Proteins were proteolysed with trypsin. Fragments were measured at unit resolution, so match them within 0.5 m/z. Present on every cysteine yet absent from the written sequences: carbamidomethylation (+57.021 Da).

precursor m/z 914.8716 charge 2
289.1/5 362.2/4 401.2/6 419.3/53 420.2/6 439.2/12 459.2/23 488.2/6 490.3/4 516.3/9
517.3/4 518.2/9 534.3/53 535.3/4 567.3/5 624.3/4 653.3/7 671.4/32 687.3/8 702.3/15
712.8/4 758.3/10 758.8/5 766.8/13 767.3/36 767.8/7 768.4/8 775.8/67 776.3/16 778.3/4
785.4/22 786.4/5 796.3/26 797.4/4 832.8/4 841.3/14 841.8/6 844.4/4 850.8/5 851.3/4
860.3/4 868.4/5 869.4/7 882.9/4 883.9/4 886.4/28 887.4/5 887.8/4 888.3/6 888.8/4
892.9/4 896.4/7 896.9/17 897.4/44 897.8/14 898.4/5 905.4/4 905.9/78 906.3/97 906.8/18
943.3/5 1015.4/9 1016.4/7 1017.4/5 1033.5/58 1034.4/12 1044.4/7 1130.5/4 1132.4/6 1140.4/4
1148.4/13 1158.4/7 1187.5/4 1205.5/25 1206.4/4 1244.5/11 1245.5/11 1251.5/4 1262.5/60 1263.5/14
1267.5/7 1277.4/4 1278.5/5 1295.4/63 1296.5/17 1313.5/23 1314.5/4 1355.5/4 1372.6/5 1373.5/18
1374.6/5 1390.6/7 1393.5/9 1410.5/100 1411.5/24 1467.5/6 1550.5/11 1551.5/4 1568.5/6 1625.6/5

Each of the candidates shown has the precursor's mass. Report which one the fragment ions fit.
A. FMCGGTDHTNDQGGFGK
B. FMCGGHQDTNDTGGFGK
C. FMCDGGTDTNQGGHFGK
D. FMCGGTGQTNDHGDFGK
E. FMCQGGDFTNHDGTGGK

FMCQGGDFTNHDGTGGK (E). Count of matched b and y ions: 8 for A, 12 for B, 10 for C, 8 for D and 28 for E.

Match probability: 99%
Fragment assignments:
362.2  y4
401.2  y5-H2O
419.3  y5
420.2  y5 isotope
439.2  b3
516.3  y6-H2O
534.3  y6
535.3  y6 isotope
567.3  b4
624.3  b5
671.4  y7
766.8  y15-H2O++
775.8  y15++
778.3  b7-H2O
785.4  y8
786.4  y8 isotope
796.3  b7
797.4  b7 isotope
841.3  y16++
868.4  y9-H2O
869.4  y9-NH3
886.4  y9
887.4  y9 isotope
906.3  parent-H2O++
943.3  b8
1015.4  y10-H2O
1033.5  y10
1034.4  y10 isotope
1044.4  b9
1140.4  b10-H2O
1148.4  y11
1158.4  b10
1187.5  y12-H2O
1205.5  y12
1206.4  y12 isotope
1244.5  y13-H2O
1262.5  y13
1263.5  y13 isotope
1267.5  a11
1277.4  b11-H2O
1278.5  b11-NH3
1295.4  b11
1296.5  b11 isotope
1372.6  y14-H2O
1373.5  y14-NH3
1374.6  y14-NH3 isotope
1390.6  y14
1393.5  b12-NH3
1410.5  b12
1411.5  b12 isotope
1467.5  b13
1550.5  y15 or b14-H2O
1568.5  b14
1625.6  b15